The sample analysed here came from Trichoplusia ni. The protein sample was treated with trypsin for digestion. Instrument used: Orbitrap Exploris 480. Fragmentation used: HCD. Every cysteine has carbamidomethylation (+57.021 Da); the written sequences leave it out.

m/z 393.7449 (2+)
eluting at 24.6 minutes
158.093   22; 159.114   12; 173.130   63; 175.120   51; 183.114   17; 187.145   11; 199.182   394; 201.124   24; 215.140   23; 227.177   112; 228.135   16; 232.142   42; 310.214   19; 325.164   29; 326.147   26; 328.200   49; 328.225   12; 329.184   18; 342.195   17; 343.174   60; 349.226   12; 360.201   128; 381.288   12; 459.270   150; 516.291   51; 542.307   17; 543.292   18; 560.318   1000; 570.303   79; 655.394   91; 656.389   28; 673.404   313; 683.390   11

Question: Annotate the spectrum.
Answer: [(175.120, "y1"), (232.142, "y2"), (360.201, "y3"), (459.270, "y4"), (560.318, "y5"), (673.404, "y6"), (227.177, "b2"), (328.225, "b3"), (158.093, "y1-NH3"), (343.174, "y3-NH3"), (542.307, "y5-H2O"), (543.292, "y5-NH3"), (655.394, "y6-H2O"), (328.200, "y6-H2O 2+"), (310.214, "b3-H2O"), (199.182, "a2"), (173.130, "int(TV-CO)"), (183.114, "int(TV-H2O)"), (187.145, "int(LT-CO)"), (201.124, "int(TV)"), (215.140, "int(LT)"), (228.135, "int(VQ)"), (329.184, "int(TVQ)")]

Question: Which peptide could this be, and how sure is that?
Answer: ILTVQGR
Estimated confidence: secure

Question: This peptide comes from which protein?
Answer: Sortilin-related receptor (LOC113495973, A0A7E5VR08), residues 122 to 128.

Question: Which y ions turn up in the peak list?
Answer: y1, y2, y3, y4, y5 and y6.

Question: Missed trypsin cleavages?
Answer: No missed sites.